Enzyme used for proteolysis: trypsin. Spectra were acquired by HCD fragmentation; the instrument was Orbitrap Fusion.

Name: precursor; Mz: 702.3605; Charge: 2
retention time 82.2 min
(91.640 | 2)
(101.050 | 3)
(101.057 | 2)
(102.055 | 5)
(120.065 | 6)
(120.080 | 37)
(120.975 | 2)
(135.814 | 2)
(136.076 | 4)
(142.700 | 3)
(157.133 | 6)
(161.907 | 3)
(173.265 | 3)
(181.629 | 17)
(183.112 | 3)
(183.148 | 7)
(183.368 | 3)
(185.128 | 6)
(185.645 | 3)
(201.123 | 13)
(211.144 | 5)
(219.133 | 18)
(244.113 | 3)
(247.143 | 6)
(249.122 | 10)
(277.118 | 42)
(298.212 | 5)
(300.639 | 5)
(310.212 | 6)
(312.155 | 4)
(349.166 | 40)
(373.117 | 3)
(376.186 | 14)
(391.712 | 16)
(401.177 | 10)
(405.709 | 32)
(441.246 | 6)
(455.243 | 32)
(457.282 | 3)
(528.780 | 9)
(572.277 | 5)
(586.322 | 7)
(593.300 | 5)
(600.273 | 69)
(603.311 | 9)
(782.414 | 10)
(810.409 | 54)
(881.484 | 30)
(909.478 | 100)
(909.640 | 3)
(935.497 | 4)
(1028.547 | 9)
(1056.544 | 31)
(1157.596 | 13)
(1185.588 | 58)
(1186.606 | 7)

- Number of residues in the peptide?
  Length: 12 residues.

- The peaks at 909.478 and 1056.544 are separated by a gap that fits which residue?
  A difference of 147.066 is observed; it matches phenylalanine (F), residue mass 147.068.

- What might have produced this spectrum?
  REDAQPLVFEVT
Confidence in the match: 0.99
Runners-up: n/a

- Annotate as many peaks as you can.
  909.478 [b8]; 600.273 [b5]; 1185.588 [b10]; 810.409 [b7]; 277.118 [int(FE)]; 349.166 [b6++]; 120.080 [imm(F)]; 455.243 [b8++]; 405.709 [b7++]; 1056.544 [b9]; 881.484 [a8]; 219.133 [y2]; 376.186 [int(VFE)]; 201.123 [y2-H2O]; 1157.596 [a10]; 782.414 [a7]; 401.177 [b3]; 249.122 [int(FE-CO)]; 1028.547 [a9]; 528.780 [b9++]; 183.148 [int(PL-CO)]; 586.322 [int(PLVFE)]; 310.212 [int(PLV)]; 247.143 [int(VF)]; 120.065 [y1]; 211.144 [int(PL)]; 572.277 [a5]; 102.055 [y1-H2O]; 593.300 [b10++]; 457.282 [int(PLVF)]

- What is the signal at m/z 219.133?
  m/z 219.133 is identified as y2, representing the last 2 residues (VT), charge 1+.

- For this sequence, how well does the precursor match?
  A theoretical m/z of 702.3619 puts the error at -2.0 ppm.